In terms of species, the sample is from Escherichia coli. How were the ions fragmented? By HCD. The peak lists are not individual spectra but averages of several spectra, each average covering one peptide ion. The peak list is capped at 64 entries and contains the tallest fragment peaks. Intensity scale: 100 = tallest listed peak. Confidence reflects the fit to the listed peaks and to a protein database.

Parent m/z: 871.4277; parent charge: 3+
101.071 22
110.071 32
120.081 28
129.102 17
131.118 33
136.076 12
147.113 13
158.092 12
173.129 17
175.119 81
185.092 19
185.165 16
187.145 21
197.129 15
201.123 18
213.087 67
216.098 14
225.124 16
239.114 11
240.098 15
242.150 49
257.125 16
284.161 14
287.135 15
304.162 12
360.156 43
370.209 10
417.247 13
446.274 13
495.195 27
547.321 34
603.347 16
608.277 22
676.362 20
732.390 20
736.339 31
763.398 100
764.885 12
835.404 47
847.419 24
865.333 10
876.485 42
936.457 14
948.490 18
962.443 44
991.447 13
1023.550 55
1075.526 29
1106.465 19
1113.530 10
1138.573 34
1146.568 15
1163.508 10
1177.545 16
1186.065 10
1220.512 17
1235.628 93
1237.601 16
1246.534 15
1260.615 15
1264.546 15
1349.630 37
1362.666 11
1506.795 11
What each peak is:
101.071 → Q immonium
110.071 → H immonium
158.092 → y1-NH3
175.119 → y1
287.135 → y2-NH3
304.162 → y2
417.247 → y3
603.347 → y5
732.390 → y6
847.419 → y7
962.443 → y8
1075.526 → y9
1146.568 → y10
1260.615 → y11
Best candidate: N[Deamidated]N[Deamidated]EHIQVITSLTNALDDESVIER (65%); alternatively N[Deamidated]NEHIQVITSLTN[Deamidated]ALDDESVIER (10%); alternatively NN[Deamidated]EHIQVITSLTN[Deamidated]ALDDESVIER (10%); alternatively NNEHIQ[Deamidated]VITSLTN[Deamidated]ALDDESVIER (10%)
Positional isomers that this scan does not fully resolve.